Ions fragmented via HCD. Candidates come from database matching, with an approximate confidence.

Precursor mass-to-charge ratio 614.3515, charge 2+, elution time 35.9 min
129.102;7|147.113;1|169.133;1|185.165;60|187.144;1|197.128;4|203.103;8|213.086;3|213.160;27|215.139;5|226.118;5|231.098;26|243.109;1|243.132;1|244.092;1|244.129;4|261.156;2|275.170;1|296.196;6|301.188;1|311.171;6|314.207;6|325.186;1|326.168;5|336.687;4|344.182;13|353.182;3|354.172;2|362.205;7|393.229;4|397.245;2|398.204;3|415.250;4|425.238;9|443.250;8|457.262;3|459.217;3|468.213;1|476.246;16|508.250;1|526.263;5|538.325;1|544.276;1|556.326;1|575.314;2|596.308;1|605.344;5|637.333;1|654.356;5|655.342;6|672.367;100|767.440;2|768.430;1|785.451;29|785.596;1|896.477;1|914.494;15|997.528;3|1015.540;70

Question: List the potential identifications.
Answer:
  VITELPVNSQK, 0.99

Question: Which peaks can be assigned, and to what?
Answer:
147.113  y1
275.170  y2
362.205  y3
476.246  y4
575.314  y5
672.367  y6
336.687  y6²⁺
785.451  y7
393.229  y7²⁺
914.494  y8
1015.540  y9
213.160  b2
314.207  b3
443.250  b4
129.102  y1-H2O
459.217  y4-NH3
654.356  y6-H2O
655.342  y6-NH3
767.440  y7-H2O
768.430  y7-NH3
896.477  y8-H2O
997.528  y9-H2O
296.196  b3-H2O
425.238  b4-H2O
538.325  b5-H2O
185.165  a2
605.344  precursor-H2O²⁺
169.133  PV-CO internal
187.144  IT-CO internal
197.128  PV internal
203.103  TE-CO internal
213.086  TE-H2O internal
215.139  IT internal
231.098  TE internal
243.132  EL internal
311.171  PVN internal
326.168  ITE-H2O internal
344.182  ITE internal
398.204  PVNS internal
457.262  ITEL internal
526.263  PVNSQ internal

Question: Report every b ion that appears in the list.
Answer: b2, b3 and b4.

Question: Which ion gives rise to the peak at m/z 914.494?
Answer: m/z 914.494 is labelled y8, which refers to the last 8 residues (ELPVNSQK), charge 1+.

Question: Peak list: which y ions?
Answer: y1, y2, y3, y4, y5, y6, y7, y8 and y9.